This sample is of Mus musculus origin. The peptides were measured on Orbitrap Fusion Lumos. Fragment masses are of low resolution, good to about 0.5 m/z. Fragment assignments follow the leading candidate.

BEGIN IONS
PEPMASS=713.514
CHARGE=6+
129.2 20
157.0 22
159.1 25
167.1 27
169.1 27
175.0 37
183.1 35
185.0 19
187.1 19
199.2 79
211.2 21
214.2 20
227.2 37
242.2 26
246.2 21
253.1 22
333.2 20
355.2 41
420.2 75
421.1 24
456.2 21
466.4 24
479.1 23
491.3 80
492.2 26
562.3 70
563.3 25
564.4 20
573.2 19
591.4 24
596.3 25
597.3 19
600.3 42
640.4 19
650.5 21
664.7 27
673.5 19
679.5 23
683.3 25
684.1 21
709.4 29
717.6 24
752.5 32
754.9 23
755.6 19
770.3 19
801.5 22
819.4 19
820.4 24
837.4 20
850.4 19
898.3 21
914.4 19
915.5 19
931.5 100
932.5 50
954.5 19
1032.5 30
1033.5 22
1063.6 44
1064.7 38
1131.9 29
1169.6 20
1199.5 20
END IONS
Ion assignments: no ion series assigned
Putative IDs: unassigned
Neutral mass: 4275.040 Da